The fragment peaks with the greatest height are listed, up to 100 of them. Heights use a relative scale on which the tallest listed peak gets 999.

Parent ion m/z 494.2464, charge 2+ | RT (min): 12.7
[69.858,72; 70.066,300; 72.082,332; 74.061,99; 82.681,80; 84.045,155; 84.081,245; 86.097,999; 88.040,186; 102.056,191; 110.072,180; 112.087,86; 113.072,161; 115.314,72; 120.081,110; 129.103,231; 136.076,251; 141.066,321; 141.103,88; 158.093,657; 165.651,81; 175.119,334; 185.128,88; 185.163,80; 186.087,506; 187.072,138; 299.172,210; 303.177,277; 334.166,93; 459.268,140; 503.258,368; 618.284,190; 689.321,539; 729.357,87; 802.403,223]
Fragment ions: 84.045 imm E-H2O | 86.097 imm L/I | 88.040 imm D | 102.056 imm E | 112.087 imm R-NH3 | 158.093 a2 | 175.119 y1 | 185.128 int(AI) | 186.087 b2 | 187.072 int(AD) | 299.172 b3 | 303.177 y2 | 503.258 y4 | 618.284 y5 | 689.321 y6 | 802.403 y7
ID: NAIADAEQR [near certain]
Chemical formula: C39H66N14O16
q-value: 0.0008
Protein match: Keratin, type II cytoskeletal 5 (KRT5, P13647)
Location: 412-420
Taxon: Homo sapiens
Neutral mass: 986.478 Da
Peptide ends: one end was not made by the enzyme

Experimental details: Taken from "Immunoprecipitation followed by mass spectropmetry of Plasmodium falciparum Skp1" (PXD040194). Sample organism: Plasmodium falciparum 3D7. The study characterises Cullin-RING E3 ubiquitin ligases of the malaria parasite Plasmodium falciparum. The enzyme used for digestion was trypsin. Mass spectrometer: Q Exactive HF. Fragmentation method: HCD.